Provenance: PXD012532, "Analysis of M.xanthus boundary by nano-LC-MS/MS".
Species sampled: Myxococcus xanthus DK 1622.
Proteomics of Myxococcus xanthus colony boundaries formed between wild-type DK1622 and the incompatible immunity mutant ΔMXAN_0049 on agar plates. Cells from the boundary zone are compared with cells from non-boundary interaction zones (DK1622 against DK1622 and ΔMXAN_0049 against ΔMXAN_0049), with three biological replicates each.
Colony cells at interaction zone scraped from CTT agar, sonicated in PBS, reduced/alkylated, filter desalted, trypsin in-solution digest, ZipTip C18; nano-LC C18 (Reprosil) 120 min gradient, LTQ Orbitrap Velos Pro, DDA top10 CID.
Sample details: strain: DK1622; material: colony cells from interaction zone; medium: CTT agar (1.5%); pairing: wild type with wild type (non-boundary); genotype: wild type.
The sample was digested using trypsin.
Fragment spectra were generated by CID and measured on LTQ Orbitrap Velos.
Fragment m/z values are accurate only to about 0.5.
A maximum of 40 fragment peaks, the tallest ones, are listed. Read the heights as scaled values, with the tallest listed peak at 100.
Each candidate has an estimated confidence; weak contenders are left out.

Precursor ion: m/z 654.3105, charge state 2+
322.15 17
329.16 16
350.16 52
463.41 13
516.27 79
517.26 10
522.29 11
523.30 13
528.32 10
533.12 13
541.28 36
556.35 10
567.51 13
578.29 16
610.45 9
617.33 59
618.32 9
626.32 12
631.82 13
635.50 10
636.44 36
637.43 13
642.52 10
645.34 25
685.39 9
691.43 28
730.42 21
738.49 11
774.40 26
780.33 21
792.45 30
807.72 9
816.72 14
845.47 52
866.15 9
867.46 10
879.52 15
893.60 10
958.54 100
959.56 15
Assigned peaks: y8 at 958.54; y4 at 516.27; y5 at 617.33; y7 at 845.47; b2 at 350.16; b6 at 792.45; b5 at 691.43; b6-H2O at 774.40; prec-H2O(2+) at 645.34; y6 at 730.42; a2 at 322.15; b4 at 578.29; y8+i at 959.56; b3 at 463.41; y4+i at 517.26; y5+i at 618.32
Rank 1: YWLDLTPEDR
Confidence in the match: 90%
PTMs: none | Chemical formula: C60H86N14O19 | Calculated monoisotopic mass: 1306.6194 Da | Precursor error: -9.9 ppm | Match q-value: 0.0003 | From protein: AMP-binding protein (MXAN_0949, Q1DDR3) | Taxon: Myxococcus xanthus | Residues the ladder does not order: Y1-W2, P7-R10